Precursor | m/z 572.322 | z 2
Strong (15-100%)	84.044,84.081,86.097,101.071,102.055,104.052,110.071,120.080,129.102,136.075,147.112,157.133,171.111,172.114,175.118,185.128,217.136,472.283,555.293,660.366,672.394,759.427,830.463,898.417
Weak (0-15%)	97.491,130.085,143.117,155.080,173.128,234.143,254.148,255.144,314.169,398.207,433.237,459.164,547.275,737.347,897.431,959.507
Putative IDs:
1) ALEAVINTQGK (high)
Calculated monoisotopic mass: 1142.6295 Da
Explained intensity: 51%
From protein: Zinc finger protein 111 (Zfp111, Q9R164)
Precursor neutral mass: 1142.629 Da
Order not fixed by the main ion series: A1-L2, T8-G10
Interpreted peaks: 84.044 = imm E-H2O, 84.081 = imm K-NH3, 86.097 = imm L/I, 101.071 = imm Q, 102.055 = imm E, 129.102 = y1-H2O, 130.085 = y1-NH3, 147.112 = y1, 157.133 = a2, 185.128 = b2, 314.169 = b3, 433.237 = y4, 547.275 = y5, 660.366 = y6, 759.427 = y7, 830.463 = y8, 959.507 = y9

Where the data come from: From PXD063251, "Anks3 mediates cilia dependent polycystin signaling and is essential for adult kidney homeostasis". Taxon: Mus musculus. Sample details: strain: Pkd1 flox/flox; Pax8rtTA; TetOCre; material: primary kidney cell culture; extract: anti-Anks3 immunoprecipitate, 75 kDa gel band. The digesting enzyme was trypsin. The data come from Q Exactive Plus.